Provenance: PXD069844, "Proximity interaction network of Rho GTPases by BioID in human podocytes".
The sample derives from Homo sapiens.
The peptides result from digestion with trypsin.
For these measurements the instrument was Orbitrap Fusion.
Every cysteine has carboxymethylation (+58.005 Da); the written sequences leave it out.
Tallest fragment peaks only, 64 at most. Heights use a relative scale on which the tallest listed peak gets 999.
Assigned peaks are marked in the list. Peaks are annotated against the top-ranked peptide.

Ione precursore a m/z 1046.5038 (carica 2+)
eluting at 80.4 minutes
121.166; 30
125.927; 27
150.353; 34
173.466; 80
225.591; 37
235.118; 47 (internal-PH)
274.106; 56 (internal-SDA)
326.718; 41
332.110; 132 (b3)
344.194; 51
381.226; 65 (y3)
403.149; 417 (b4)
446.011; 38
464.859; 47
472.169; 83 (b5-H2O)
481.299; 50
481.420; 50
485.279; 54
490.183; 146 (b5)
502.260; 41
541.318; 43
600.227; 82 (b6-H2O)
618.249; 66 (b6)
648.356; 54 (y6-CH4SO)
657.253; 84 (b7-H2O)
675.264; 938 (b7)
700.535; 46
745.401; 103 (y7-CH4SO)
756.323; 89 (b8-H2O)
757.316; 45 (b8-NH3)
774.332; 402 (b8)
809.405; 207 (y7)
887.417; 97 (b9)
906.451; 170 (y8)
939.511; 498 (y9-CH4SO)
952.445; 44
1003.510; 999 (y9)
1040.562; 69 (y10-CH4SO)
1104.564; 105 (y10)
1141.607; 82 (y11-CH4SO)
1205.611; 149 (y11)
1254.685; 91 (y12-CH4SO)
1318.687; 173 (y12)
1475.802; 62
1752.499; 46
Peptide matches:
1) [+42.0106]-SSDASQGVITTPPPPSM[+15.9949]PHK, probability 99%
Molecular formula: C89H142N24O32S
Precursor error: -0.6 ppm
Intensity explained: 87%
Cleavages seen: 12 of 19
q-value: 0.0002
Organism: Homo sapiens
Observed mass: 2090.993 Da
Residues whose order the peaks leave open: S1-D3, P14-M17, P18-K20